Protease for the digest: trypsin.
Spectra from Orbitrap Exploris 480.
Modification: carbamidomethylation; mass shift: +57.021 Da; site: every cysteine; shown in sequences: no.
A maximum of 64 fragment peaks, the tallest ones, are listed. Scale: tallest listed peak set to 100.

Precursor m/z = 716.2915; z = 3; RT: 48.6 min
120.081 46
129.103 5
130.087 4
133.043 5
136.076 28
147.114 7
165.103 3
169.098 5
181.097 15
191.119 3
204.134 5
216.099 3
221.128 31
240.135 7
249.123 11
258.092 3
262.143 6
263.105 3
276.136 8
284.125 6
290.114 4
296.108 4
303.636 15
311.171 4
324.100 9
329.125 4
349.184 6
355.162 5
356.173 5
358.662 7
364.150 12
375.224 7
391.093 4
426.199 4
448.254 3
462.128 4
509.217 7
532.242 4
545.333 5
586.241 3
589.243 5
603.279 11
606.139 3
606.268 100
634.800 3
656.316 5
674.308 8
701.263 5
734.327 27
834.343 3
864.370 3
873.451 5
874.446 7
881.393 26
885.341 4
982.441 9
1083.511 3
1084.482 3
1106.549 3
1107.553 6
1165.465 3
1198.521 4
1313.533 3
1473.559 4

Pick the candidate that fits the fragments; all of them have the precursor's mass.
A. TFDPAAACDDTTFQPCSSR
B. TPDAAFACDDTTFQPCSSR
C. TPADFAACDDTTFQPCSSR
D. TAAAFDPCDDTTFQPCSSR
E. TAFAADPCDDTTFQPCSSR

TFDPAAACDDTTFQPCSSR, labeled A. Looking at matched b and y ions, we get 17 for A, 14 for B, 15 for C, 13 for D and 13 for E.

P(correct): 90%
Matched peaks:
120.081	immonium F
133.043	immonium C(cam)
169.098	PA internal
221.128	a2
240.135	PAA internal
249.123	b2
258.092	PC internal
263.105	FD internal
276.136	FQ internal
284.125	DPA internal
303.636	y5(2+)
311.171	PAAA internal
349.184	y3
355.162	DPAA internal
358.662	y6-H2O(2+)
364.150	b3
391.093	CDD internal
462.128	ACDD internal
509.217	y4
532.242	b5
589.243	y5-NH3
603.279	b6
606.268	y5
656.316	b7-H2O
674.308	b7
734.327	y6
834.343	b8
864.370	y7-NH3
881.393	y7
982.441	y8
1165.465	b11
1198.521	y10
1313.533	y11
1473.559	y12